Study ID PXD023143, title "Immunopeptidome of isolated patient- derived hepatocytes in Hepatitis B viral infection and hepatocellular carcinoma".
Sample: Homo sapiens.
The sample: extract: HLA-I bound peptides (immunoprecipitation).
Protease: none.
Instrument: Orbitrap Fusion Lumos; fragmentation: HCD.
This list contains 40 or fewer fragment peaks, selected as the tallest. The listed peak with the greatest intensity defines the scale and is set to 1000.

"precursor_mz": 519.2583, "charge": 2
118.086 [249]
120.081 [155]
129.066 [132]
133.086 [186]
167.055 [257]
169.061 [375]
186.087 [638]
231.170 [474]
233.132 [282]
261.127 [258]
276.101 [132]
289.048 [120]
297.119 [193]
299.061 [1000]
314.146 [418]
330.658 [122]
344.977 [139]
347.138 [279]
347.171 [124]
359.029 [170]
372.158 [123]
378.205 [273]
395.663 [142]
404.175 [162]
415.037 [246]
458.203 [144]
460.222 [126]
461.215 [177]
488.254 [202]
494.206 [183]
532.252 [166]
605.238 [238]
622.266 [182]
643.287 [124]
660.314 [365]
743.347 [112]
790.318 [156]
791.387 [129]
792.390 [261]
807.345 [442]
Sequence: GQQFAQM(+15.99)LV
How sure: near certain
PTMs: oxidation on M7; Calculated monoisotopic mass: 1036.5012 Da; Explained intensity: 61%; Bond coverage: 7 of 8; Species: Homo sapiens; Order not fixed by the main ion series: G1-Q2
Peak labels: 118.086 is y1+, 120.081 is immonium F, 169.061 is b2-NH3+, 186.087 is b2+, 231.170 is y2+, 233.132 is M(+15.99)L-CO internal, 261.127 is M(+15.99)L internal, 276.101 is QM(+15.99) internal, 297.119 is b3-NH3+, 314.146 is b3+, 347.138 is AQM(+15.99) internal, 347.171 is QFA internal, 378.205 is y3+, 460.222 is AQM(+15.99)L internal, 461.215 is b4+, 488.254 is y4-H2O+, 494.206 is FAQM(+15.99) internal, 532.252 is b5+, 643.287 is b6-NH3+, 660.314 is b6+, 743.347 is b7-CH4SO+, 790.318 is b7-NH3+, 807.345 is b7+